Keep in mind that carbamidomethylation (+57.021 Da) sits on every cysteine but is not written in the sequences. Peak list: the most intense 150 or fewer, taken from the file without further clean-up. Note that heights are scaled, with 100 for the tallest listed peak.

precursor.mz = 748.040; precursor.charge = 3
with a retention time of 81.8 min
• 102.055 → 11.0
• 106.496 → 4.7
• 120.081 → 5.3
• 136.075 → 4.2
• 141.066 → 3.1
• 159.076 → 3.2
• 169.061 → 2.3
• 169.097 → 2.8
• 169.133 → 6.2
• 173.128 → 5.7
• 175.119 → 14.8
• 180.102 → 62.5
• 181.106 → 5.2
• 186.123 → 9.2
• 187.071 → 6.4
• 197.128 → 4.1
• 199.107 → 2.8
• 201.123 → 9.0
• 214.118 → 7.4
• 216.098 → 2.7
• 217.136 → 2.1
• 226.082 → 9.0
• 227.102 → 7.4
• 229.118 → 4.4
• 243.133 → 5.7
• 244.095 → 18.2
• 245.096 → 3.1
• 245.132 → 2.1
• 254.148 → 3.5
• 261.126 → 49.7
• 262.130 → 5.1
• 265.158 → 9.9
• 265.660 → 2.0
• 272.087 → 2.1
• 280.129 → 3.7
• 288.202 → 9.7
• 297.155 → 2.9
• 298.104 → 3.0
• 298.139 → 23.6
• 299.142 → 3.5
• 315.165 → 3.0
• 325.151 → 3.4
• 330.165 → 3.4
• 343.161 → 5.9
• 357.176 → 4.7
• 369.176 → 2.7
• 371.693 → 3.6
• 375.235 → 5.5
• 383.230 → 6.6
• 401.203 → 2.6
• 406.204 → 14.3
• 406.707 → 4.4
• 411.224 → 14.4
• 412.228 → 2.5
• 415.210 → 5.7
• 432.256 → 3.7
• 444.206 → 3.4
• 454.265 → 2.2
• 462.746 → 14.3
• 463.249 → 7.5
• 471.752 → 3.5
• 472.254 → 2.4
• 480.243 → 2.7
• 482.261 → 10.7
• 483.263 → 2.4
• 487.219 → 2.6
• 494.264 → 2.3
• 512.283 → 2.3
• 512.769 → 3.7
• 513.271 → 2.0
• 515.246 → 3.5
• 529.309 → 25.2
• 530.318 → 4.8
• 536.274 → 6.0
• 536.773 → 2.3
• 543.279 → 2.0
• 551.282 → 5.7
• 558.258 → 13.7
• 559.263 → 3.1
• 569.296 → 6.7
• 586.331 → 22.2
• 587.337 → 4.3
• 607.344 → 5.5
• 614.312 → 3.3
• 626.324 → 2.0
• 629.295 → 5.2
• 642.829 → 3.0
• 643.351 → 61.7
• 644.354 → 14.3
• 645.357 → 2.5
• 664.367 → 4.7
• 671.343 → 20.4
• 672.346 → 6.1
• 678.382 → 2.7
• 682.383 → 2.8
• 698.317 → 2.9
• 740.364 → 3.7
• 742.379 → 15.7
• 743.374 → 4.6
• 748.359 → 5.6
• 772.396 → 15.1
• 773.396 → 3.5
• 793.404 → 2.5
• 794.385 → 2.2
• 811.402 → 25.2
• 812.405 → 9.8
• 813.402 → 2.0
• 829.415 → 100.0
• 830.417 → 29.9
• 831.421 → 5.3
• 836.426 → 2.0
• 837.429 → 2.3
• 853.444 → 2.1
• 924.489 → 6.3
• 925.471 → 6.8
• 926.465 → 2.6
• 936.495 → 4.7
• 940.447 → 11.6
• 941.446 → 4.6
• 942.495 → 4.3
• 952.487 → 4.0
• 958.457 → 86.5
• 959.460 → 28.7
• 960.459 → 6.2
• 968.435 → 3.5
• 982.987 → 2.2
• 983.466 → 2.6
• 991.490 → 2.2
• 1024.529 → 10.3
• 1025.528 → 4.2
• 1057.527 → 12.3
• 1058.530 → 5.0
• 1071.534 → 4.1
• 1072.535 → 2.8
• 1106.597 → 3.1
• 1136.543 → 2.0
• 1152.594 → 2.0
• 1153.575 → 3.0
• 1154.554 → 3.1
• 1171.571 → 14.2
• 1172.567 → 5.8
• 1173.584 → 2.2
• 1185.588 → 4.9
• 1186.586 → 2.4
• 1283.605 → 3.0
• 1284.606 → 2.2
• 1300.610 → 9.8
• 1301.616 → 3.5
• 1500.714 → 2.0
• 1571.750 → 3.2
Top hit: LM(ox)PEAIASIENVEGEGGPGSLR - 99%
Mods: oxidation on M2
Elemental formula: C94H156N26O35S
Calculated mass: 2241.0947 Da
Explained intensity: 77%
Bonds covered: 19 of 21
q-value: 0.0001
Fragment annotation: 102.06 [immonium E], 141.07 [int AS-H2O], 159.08 [int AS], 169.06 [int EG-H2O], 173.13 [int SI-CO], 175.12 [y1], 186.12 [int NV-CO], 187.07 [int EG], 197.13 [b2-CH4SO], 199.11 [int PE-CO], 201.12 [int SI], 214.12 [int NV], 216.10 [int EN-CO], 226.08 [int EN-H2O], 227.10 [int PE], 229.12 [int VE], 243.13 [int IE], 244.10 [int EN], 245.10 [int M(ox)P], 261.13 [b2], 262.13 [b2 isotope], 265.16 [y5(2+)], 265.66 [y5(2+) isotope], 280.13 [int PEA-H2O], 288.20 [y2], 298.14 [int PEA], 299.14 [int PEA isotope], 325.15 [int ENV-H2O], 330.17 [int SIE], 343.16 [int ENV], 357.18 [int IEN], 375.24 [y3], 401.20 [int ASIE], 406.20 [y9-H2O(2+)], 406.71 [y9-H2O(2+) isotope], 411.22 [int PEAI], 412.23 [int PEAI isotope], 415.21 [y9(2+)], 432.26 [y4], 444.21 [int SIEN], 482.26 [int PEAIA], 483.26 [int PEAIA isotope], 487.22 [b4], 494.26 [b5-CH4SO], 512.28 [y5-NH3], 529.31 [y5], 530.32 [y5 isotope], 558.26 [b5], 559.26 [b5 isotope], 569.30 [int PEAIAS], 586.33 [y6], 587.34 [y6 isotope], 607.34 [b6-CH4SO], 626.32 [y7-NH3], 643.35 [y7], 644.35 [y7 isotope], 645.36 [y7 2nd isotope], 671.34 [b6], 672.35 [b6 isotope], 678.38 [b7-CH4SO], 742.38 [b7], 772.40 [y8], 773.40 [y8 isotope], 811.40 [b8-H2O], 812.41 [b8-H2O isotope], 813.40 [b8-H2O 2nd isotope], 829.42 [b8], 830.42 [b8 isotope], 831.42 [b8 2nd isotope], 924.49 [b9-H2O], 940.45 [y10-H2O], 941.45 [y10-H2O isotope], 942.50 [b9], 958.46 [y10], 959.46 [y10 isotope], 960.46 [y10 2nd isotope], 991.49 [y20(2+)], 1057.53 [y11], 1058.53 [y11 isotope], 1071.53 [b10], 1072.54 [b10 isotope], 1154.55 [y12-NH3], 1171.57 [y12], 1172.57 [y12 isotope], 1185.59 [b11], 1186.59 [b11 isotope], 1300.61 [y13], 1301.62 [y13 isotope], 1500.71 [y15], 1571.75 [y16]

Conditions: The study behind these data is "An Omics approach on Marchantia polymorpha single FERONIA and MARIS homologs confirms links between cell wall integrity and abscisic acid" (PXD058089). Sample origin: Marchantia polymorpha. Sample details: run type: fraction series; material: thallus with rhizoids; pooled conditions: Tak-1, Tak-2, Mpfer-1, Mpmri-1; extract: strong cation exchange fractionation; fraction: SCX fraction 7. Proteins were subjected to digestion with trypsin. Tandem mass spectra were obtained on Q Exactive Plus by means of HCD fragmentation.